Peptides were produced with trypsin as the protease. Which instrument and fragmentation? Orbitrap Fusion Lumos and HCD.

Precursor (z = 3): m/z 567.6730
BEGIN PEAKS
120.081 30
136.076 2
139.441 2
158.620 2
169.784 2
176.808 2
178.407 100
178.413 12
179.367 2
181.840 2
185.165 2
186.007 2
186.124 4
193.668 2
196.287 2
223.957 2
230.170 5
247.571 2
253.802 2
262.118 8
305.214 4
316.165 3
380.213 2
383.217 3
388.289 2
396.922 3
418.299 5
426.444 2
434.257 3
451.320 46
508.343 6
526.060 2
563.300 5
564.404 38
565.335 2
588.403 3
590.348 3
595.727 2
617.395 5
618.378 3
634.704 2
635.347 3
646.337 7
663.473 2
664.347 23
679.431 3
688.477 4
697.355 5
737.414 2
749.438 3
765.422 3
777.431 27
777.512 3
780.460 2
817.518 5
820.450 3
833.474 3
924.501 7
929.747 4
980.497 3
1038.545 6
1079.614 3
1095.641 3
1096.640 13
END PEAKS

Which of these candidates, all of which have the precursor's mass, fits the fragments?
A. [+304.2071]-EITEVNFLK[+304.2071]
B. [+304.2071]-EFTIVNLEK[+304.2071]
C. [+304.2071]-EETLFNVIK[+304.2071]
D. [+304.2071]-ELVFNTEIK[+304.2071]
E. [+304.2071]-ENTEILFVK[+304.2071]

C, [+304.2071]-EETLFNVIK[+304.2071]. Matched b and y ions stand at 4 for A, 2 for B, 10 for C, 3 for D and 2 for E.

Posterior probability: 99%
Interpreted peaks:
- immonium F, 120.081
- internal FN, 262.118
- intact tag, 305.214
- b1, 434.257
- y1, 451.320
- b2, 563.300
- y2, 564.404
- b3-H2O, 646.337
- y3, 663.473
- b3, 664.347
- a4, 749.438
- b4, 777.431
- y4, 777.512
- b5, 924.501
- b6, 1038.545